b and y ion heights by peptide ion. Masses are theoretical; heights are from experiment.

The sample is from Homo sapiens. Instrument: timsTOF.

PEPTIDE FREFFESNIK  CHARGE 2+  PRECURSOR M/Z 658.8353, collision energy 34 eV
260.197 49 y2
374.240 100 y3
433.219 33 b3
461.272 52 y4
580.288 50 b4
727.356 51 b5
737.383 77 y6
856.399 44 b6
884.451 56 y7
943.431 31 b7
1013.494 45 y8
1057.474 33 b8
1170.558 34 b9

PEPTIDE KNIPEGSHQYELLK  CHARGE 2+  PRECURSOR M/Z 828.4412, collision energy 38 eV
356.229 87 b3
582.325 100 b5
793.445 83 y6
863.437 68 b8
930.504 51 y7
1074.558 78 y9
1154.559 97 b10
1283.601 42 b11
1300.653 74 y11

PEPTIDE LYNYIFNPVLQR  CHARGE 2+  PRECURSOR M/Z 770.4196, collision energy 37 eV
277.155 36 b2
303.178 47 y2
391.198 47 b3
416.262 34 y3
554.261 83 b4
612.383 100 y5
667.345 18 b5
726.426 66 y6
814.413 43 b6
873.494 41 y7
928.456 36 b7
986.578 77 y8
1124.578 24 b9
1149.641 15 y9
1263.684 21 y10

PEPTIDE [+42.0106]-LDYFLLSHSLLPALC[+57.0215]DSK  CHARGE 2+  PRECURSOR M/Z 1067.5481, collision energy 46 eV
234.145 100 y2
509.202 30 y4
581.261 46 b4
622.286 27 y5
694.345 39 b5
790.376 43 y7
894.461 47 b7
903.460 34 y8
1031.520 47 b8
1103.577 41 y10
1118.552 36 b9
1327.667 25 y12
1344.720 36 b11
1440.752 22 y13
1553.836 30 y14
1625.894 27 b14

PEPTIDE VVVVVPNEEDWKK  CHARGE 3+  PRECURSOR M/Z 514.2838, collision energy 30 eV
275.208 43 y2
298.213 45 b3
397.281 17 b4
461.287 52 y3
523.251 100 y8^2
572.785 40 y9^2
576.314 64 y4
705.357 29 y5
834.399 31 y6
948.442 36 y7
1045.495 42 y8
1144.563 33 y9

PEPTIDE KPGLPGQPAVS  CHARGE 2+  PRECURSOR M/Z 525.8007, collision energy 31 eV
373.208 100 y4
396.261 88 b4
550.335 84 b6
655.341 25 y7
678.393 75 b7
825.446 18 y9
846.483 100 b9
945.552 40 b10

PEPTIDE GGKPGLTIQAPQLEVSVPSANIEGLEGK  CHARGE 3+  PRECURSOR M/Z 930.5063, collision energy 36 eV
204.134 5 y2
243.145 14 b3
333.177 3 y3
446.261 6 y4
503.282 8 y5
510.303 10 b6
557.791 52 y11^2
574.825 13 b12^2
607.325 11 y12^2
611.351 8 b7
631.367 17 b13^2
632.325 7 y6
695.888 25 b14^2
700.375 17 y14^2
724.435 5 b8
745.409 11 y7
745.422 12 b15^2
788.938 10 b16^2
821.438 9 y16^2
838.473 28 b17^2
852.494 4 b9
859.452 4 y8
886.999 4 b18^2
923.531 4 b10
930.489 12 y9
930.515 18 b19^2
933.994 10 y18^2
966.033 7 b20^2
969.513 9 y19^2
1017.521 6 y10
1020.584 4 b11
1079.597 10 b22^2
1114.574 100 y11
1144.118 6 b23^2
1148.642 5 b12
1213.642 6 y12
1225.661 6 y24^2
1274.187 5 y25^2
1300.674 5 y13
1390.769 4 b14
1399.743 5 y14
1489.837 3 b15
1528.785 4 y15